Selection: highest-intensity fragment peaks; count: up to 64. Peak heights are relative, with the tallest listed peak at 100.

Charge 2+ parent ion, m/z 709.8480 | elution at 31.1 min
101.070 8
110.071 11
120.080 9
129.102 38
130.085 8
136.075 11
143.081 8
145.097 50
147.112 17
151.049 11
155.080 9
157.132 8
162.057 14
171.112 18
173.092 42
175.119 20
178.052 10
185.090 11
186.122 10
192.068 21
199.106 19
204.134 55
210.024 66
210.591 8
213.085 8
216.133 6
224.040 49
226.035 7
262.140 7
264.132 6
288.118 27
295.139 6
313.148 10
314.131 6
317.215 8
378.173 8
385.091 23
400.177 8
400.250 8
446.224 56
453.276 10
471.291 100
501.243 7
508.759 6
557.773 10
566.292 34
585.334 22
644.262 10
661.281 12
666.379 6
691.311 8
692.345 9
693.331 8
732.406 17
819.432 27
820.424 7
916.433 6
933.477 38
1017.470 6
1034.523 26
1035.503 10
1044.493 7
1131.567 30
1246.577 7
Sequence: TADPTNSFNPGIGK
Assignment confidence: near certain, 99%
Chemical formula: C61H95N17O22
Mass error: -1.6 ppm
Matched intensity: 58%
Residues whose order the peaks leave open: T1-A2, P10-G11
Peak annotations: 120.080 (immonium F) | 129.102 (y1-H2O) | 130.085 (y1-NH3) | 145.097 (a2) | 147.112 (y1) | 155.080 (b2-H2O) | 171.112 (int GI) | 173.092 (b2) | 185.090 (int DP-CO) | 186.122 (y2-H2O) | 199.106 (int PT) | 204.134 (y2) | 213.085 (int DP) | 288.118 (b3) | 295.139 (int PTN-H2O) | 313.148 (int PTN) | 314.131 (int DPT) | 317.215 (y3) | 471.291 (y5) | 508.759 (y10-H2O^2+) | 557.773 (y11-NH3^2+) | 566.292 (y11^2+) | 585.334 (y6) | 732.406 (y7) | 819.432 (y8) | 933.477 (y9) | 1034.523 (y10) | 1131.567 (y11)

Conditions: The protease here was trypsin. Source instrument: Q Exactive HF.